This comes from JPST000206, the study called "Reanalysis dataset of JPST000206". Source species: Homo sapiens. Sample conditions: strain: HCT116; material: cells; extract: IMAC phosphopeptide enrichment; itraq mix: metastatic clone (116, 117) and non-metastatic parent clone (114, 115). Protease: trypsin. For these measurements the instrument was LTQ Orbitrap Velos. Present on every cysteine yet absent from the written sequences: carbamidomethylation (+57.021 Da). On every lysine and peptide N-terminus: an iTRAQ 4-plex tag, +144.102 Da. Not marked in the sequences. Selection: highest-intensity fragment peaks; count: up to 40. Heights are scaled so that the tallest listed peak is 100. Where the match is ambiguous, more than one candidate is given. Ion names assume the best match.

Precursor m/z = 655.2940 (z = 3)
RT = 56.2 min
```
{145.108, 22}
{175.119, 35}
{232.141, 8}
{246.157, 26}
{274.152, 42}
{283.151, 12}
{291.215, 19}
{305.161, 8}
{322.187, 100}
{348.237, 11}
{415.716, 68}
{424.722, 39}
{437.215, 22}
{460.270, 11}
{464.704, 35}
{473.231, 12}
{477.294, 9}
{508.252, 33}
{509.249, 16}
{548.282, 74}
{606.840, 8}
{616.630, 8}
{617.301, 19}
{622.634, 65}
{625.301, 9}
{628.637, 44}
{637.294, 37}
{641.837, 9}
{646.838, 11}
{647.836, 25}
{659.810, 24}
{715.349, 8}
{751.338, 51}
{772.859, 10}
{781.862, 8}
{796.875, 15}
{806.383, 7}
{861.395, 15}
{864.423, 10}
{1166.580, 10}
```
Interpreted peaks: y1 = 175.119, y2 = 322.187, y4 = 548.282, y7++ = 464.704, b1 = 274.152, b2 = 437.215, b3 = 508.252, b4 = 637.294, b5 = 751.338, b6 = 864.423, b10++ = 625.301, y2-NH3 = 305.161, y5-H3PO4 = 617.301, y7-H3PO4++ = 415.716, y8-H3PO4++ = 473.231, y13-H3PO4++ = 715.349, y14-H3PO4++ = 796.875, b11-H3PO4++ = 659.810, b13-H3PO4++ = 772.859, a1 = 246.157, p-H3PO4+++ = 622.634, intact tag = 145.108
Matches: {"EYAENIGDGRS[Phospho]PEFR": 0.99}
Precursor error: +0.4 ppm | Explained intensity: 73% | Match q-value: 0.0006 | Protein: Beta-catenin-like protein 1 (CTNNBL1, Q8WYA6) | Organism: Homo sapiens | Observed mass: 1962.860 Da | Stretches of unproven order: G7-D8, G9-R10, P12-E13